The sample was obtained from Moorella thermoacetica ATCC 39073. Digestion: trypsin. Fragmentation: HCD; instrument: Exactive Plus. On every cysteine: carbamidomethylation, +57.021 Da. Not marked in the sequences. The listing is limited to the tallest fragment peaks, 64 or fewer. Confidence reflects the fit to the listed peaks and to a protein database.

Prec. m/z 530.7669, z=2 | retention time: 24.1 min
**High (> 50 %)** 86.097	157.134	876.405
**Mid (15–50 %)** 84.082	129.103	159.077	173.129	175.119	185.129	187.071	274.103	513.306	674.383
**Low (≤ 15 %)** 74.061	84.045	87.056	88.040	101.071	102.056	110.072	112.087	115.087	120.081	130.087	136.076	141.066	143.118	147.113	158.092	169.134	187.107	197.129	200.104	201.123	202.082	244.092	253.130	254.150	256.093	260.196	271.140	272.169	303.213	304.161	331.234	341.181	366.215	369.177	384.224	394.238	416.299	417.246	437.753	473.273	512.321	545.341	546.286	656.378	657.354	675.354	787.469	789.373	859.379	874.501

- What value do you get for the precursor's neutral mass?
  1059.519 Da, from (m/z − 1.00728) × 2.

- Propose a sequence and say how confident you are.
  ALSNEEIER
Estimated confidence: 99%
Other contenders: n/a

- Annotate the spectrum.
  84.045 -> immonium E-18; 86.097 -> immonium L/I; 87.056 -> immonium N; 102.056 -> immonium E; 112.087 -> immonium R-17; 157.134 -> a2; 158.092 -> y1-17; 173.129 -> int LS-28; 175.119 -> y1; 185.129 -> b2; 201.123 -> int LS; 202.082 -> int SN; 244.092 -> int NE; 254.150 -> b3-18; 304.161 -> y2; 369.177 -> b4-17; 417.246 -> y3; 546.286 -> y4; 789.373 -> y6; 859.379 -> y7-17; 876.405 -> y7
Probable second peptide in the scan: DASIEEIKR, charge 2, m/z 530.79; its peaks: 187.071 -> b2; 274.103 -> b3; 303.213 -> y2; 416.299 -> y3; 545.341 -> y4; 674.383 -> y5; 787.469 -> y6; 874.501 -> y7